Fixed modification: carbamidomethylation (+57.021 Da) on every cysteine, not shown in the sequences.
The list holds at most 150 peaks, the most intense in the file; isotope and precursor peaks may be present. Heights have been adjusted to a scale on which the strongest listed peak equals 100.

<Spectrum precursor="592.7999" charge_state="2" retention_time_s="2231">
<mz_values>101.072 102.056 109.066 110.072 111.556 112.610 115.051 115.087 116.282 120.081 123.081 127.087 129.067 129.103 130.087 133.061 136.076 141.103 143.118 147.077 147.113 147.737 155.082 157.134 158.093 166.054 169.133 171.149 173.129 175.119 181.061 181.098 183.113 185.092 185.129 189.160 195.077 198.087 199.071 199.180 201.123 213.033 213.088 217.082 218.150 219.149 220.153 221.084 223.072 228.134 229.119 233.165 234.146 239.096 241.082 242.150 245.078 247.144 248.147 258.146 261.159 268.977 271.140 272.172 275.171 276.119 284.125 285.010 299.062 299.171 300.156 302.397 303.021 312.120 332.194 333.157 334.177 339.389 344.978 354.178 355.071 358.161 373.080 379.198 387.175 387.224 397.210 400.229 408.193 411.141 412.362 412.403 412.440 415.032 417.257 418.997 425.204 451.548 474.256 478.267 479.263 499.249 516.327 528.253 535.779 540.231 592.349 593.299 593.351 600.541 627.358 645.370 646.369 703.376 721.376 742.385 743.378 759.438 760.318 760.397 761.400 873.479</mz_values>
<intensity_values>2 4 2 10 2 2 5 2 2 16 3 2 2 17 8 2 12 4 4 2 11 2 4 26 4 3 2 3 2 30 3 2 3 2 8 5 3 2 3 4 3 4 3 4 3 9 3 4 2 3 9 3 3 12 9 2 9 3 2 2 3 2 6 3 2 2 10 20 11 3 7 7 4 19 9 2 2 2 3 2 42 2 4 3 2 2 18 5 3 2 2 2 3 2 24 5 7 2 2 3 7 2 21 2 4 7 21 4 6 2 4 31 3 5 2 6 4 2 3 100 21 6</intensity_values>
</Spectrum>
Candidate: [Gln->pyro-Glu]-QEAIDEVK[GG]R
Probability: 99%
Elemental formula: C49H81N15O19
Mass error: +1.6 ppm
Explained intensity: 41%
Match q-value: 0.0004
Precursor neutral mass: 1183.585 Da
Stretches of unproven order: Q1-E2
Marked peaks: 760.40 y5, 645.37 y4, 175.12 y1, 417.26 y2, 516.33 y3, 761.40 y5 M+1, 312.12 b3, 397.21 a4, 284.13 a3, 241.08 b2, 425.20 b4, 300.16 internal-AID, 540.23 b5, 873.48 y6, 742.39 y5-H2O, 400.23 y2-NH3, 627.36 y4-H2O, 102.06 imm(E), 158.09 y1-NH3, 646.37 y4 M+1, 213.09 a2, 101.07 imm(Q), 223.07 b2-H2O, 358.16 internal-IDE

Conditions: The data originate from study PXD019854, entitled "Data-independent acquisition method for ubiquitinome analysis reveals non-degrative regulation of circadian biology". Species: Homo sapiens. The sample: strain: U2OS; material: cells; treatment: MG132 (proteasome inhibitor); dose: 10 µM; time: 4 h; medium: DMEM with 10% fetal bovine serum; extract: diGly (K-ε-GG) antibody enrichment; fraction: pool P1. Proteins were digested with trypsin. Instrument used: Q Exactive. Fragmentation used: HCD.